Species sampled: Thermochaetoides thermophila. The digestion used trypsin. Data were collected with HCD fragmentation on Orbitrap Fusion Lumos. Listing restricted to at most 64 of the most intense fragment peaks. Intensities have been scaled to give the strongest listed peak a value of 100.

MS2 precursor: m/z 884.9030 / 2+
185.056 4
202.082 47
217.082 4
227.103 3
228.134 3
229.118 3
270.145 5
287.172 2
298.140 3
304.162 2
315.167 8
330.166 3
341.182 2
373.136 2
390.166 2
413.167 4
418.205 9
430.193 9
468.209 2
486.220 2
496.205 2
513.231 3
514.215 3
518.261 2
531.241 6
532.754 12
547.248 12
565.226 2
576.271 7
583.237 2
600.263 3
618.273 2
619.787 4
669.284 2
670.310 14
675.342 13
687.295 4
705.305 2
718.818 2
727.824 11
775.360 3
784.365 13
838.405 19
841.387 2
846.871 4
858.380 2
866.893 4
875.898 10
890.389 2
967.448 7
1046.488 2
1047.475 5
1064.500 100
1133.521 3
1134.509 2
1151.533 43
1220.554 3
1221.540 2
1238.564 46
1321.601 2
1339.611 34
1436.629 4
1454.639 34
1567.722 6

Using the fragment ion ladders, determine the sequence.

In neutral form, the 2+ precursor at m/z 884.9030 has a mass of 1767.791 Da.

From the C-terminus, the y series, with water plus one proton (19.018) as its origin:
y2 304.162: +285.144 = a gap that may be E + R, or V + W (this step gives no order)
y3 418.205: +114.043 = N
y4 547.248: +129.043 = E
y5 675.342: +128.094 = K
y6 838.405: +163.063 = Y
y7 967.448: +129.043 = E
y8 1064.500: +97.052 = P
y9 1151.533: +87.033 = S
y10 1238.564: +87.031 = S
y11 1339.611: +101.047 = T
y12 1454.639: +115.028 = D
y13 1567.722: +113.083 = L/I
Final y -> MH+: 201.08 = a gap that may be N + S (this step gives no order)

With a proton (1.007) as the starting point, the b ladder from the N-terminus reads:
b2 202.082: +201.075 = a gap that may be N + S (this step gives no order)
b3 315.167: +113.085 = L/I
b4 430.193: +115.026 = D
b5 531.241: +101.048 = T
b6 618.273: +87.032 = S
b7 705.305: +87.032 = S

Combined: (201.075 Da)LDTSSPEYKEN(285.144 Da). These steps give only the mass of each gap. I and L are not distinguished.

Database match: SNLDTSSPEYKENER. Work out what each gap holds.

201.075 Da is SN, whose residues add up to 201.075.
285.144 Da is ER, whose residues add up to 285.144.
Whole peptide: calculated 1767.791 Da, measured 1767.791.

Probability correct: 99%
Peak assignments: b2-NH3+ 185.056, b2+ 202.082, int. DT 217.082, int. PE 227.103, int. NL 228.134, int. LD 229.118, a3+ 287.172, b3-NH3+ 298.140, y2+ 304.162, b3+ 315.167, int. LDT 330.166, int. ENE 373.136, int. PEY 390.166, b4-NH3+ 413.167, y3+ 418.205, b4+ 430.193, b5-H2O+ 513.231, b5-NH3+ 514.215, int. PEYK 518.261, b5+ 531.241, y8++ 532.754, y4+ 547.248, y9++ 576.271, b6-H2O+ 600.263, b6+ 618.273, y10++ 619.787, y11++ 670.310, y5+ 675.342, b7-H2O+ 687.295, b7+ 705.305, y12-H2O++ 718.818, y12++ 727.824, y13-H2O++ 775.360, y13++ 784.365, y6+ 838.405, y14++ 841.387, precursor-H2O++ 875.898, y7+ 967.448, y8-H2O+ 1046.488, y8-NH3+ 1047.475, y8+ 1064.500, y9-H2O+ 1133.521, y9-NH3+ 1134.509, y9+ 1151.533, y10-H2O+ 1220.554, y10-NH3+ 1221.540, y10+ 1238.564, y11-H2O+ 1321.601, y11+ 1339.611, y12-H2O+ 1436.629, y12+ 1454.639, y13+ 1567.722